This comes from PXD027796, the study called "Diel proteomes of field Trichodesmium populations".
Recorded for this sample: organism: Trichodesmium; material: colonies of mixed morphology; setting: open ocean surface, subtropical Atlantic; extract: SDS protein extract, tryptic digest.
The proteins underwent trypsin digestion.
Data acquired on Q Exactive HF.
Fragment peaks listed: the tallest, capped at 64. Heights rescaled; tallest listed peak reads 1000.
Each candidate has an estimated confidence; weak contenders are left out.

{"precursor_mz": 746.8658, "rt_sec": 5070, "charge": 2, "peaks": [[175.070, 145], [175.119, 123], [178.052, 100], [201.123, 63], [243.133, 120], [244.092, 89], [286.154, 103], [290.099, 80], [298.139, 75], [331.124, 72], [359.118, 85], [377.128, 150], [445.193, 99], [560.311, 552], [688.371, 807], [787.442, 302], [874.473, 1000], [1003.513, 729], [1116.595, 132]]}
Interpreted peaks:
mz,ion
175.119,y_1 +R
560.311,y_5
688.371,y_6 +Q
787.442,y_7 +V
874.473,y_8 +S
1003.513,y_9 +E
1116.595,y_10 +L
175.070,b_2 +SS
377.128,b_4 +SD
286.154,y_2-NH3
244.092,b_3-H2O
359.118,b_4-H2O
201.123,int. SI
243.133,int. LE
290.099,int. SSD
445.193,int. SDLE
Suggested sequence: SSSDLESVQGSIQR
Conf.: 0.50
Alternatives: SSSDLESVQGSLQR, 0.50
Mass alone cannot separate the I and L versions.